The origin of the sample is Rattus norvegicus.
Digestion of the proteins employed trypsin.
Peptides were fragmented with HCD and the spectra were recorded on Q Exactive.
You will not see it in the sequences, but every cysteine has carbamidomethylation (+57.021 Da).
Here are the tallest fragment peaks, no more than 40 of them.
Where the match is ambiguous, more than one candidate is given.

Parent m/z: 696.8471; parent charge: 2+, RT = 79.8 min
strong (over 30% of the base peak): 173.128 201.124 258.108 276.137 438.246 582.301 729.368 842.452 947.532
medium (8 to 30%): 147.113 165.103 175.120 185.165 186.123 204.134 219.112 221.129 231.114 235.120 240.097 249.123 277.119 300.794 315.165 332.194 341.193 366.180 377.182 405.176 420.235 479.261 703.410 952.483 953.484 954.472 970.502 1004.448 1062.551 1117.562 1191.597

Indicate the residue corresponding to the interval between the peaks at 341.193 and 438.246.
A residue mass of 97.053, that of proline (P), matches the observed gap of 97.053.

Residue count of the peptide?
Its length is 13 residues.

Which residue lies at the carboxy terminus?
The residue is lysine (K).

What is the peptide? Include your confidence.
SSTFQLFGSPHGK
P(correct): 99%

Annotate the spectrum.
147.11: y1+; 186.12: y2-H2O+; 204.13: y2+; 221.13: TF-CO internal; 231.11: TF-H2O internal; 235.12: PH internal; 249.12: TF internal; 258.11: b3-H2O+; 341.19: y3+; 377.18: TFQ internal; 405.18: b4-H2O+; 420.24: y4-H2O+; 438.25: y4+; 582.30: y6+; 729.37: y7+; 842.45: y8+; 953.48: y9-NH3+; 970.50: y9+

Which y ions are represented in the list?
y1, y2, y3, y4, y6, y7, y8 and y9.

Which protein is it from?
Inhibitor of carbonic anhydrase (Inhca, A0ABK0LXQ3), residues 406 to 418; number of other genes with the same peptide: 2.